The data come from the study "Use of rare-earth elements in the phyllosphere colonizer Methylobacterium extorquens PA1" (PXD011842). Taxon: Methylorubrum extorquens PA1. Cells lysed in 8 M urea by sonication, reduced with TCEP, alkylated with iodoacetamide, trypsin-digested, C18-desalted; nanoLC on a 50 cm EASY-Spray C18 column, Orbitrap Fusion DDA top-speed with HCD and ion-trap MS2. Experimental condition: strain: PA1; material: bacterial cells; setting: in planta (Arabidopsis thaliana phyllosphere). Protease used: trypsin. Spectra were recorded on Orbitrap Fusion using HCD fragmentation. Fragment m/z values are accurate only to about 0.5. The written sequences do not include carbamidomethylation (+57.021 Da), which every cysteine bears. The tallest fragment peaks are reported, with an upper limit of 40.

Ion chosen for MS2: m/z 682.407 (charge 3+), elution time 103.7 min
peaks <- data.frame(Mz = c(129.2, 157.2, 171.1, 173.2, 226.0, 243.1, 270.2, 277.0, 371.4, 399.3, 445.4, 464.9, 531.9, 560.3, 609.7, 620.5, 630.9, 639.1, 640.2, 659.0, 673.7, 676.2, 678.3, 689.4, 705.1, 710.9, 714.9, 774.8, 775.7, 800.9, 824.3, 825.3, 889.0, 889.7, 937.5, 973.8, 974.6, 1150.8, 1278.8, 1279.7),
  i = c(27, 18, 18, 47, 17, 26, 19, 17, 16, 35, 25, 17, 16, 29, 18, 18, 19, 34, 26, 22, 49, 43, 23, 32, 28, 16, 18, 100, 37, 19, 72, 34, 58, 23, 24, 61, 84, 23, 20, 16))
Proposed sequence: VGLEVGLVEHLLLIDGLQK (prob. 99%)
PTMs: none
Chemical formula: C94H161N23O27
Backbone bonds with an ion: 10 of 18
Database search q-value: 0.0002
Observed mass: 2044.199 Da
Peak annotations: 129.2 = a2 or y1-H2O, 157.2 = b2, 270.2 = b3, 371.4 = y3-NH3 or a4, 399.3 = b4, 445.4 = y4, 560.3 = y5, 673.7 = y6, 689.4 = y12++, 774.8 = y14++, 800.9 = b15++, 824.3 = y15++, 973.8 = y18++, 1278.8 = y11, 1279.7 = y11 M+1